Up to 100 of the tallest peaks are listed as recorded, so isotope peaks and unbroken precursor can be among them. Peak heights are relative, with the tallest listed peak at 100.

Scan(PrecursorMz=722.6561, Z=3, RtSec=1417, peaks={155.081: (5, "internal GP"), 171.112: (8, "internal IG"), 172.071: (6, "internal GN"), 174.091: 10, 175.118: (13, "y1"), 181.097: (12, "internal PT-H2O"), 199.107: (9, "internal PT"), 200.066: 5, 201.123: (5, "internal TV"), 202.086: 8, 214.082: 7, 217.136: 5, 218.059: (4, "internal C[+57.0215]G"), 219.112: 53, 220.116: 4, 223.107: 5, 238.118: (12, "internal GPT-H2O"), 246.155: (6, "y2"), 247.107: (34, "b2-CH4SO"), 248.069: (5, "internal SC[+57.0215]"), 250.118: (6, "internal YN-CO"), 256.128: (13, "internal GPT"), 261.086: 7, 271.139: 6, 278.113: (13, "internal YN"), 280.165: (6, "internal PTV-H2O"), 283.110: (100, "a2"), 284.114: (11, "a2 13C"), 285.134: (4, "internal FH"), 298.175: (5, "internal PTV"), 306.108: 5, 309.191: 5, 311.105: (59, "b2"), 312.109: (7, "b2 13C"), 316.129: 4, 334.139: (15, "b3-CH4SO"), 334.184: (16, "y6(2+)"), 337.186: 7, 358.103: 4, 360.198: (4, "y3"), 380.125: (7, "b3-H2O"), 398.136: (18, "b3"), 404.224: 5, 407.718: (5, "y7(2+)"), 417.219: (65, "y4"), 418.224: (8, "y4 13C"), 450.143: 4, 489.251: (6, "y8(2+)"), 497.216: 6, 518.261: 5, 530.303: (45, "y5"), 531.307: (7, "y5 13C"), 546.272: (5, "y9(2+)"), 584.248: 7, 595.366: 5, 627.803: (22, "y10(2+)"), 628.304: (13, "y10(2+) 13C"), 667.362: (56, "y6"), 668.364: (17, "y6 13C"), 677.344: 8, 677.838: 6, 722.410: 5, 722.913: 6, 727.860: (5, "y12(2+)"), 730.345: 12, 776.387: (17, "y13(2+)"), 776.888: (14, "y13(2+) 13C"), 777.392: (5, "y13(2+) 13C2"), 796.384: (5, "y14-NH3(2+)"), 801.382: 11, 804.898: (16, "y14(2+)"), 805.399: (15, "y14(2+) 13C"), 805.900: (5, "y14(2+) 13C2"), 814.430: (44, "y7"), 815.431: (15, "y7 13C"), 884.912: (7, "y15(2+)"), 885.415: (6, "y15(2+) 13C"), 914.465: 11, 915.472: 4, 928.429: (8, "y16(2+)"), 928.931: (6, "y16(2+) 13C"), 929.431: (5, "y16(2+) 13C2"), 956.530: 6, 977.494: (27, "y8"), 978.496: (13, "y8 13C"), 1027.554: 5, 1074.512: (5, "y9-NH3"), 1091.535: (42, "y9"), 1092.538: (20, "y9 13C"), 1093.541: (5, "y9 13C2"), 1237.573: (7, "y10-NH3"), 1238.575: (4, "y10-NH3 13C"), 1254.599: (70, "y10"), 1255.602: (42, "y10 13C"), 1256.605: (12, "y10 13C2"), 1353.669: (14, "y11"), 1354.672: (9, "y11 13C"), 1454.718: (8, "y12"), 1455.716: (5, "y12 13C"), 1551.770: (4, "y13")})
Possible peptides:
1. M[+15.9949]YSC[+57.0215]GPTVYNYFHIGNAR (confidence 0.99)
Modified residues: oxidation on M1 and carbamidomethylation on C4
Molecular formula: C96H136N26O28S2
Calculated monoisotopic mass: 2164.9459 Da
Share of listed intensity explained: 82%
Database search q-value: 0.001
From protein: Cysteine--tRNA ligase (cysS, A3DH43)
Residues: 24-41
Observed mass: 2164.946 Da
Residues the ladder does not order: M1-Y2

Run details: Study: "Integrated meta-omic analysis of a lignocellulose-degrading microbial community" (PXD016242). Recorded for this sample: organism: SEM1b microbial consortium (Ruminiclostridium thermocellum, Coprothermobacter proteolyticus, Methanothermobacter thermautotrophicus and others); material: cells from culture; medium: spruce cellulose medium; time: 18 h. The digestion used trypsin. Precursors were fragmented using HCD; instrument: Q Exactive.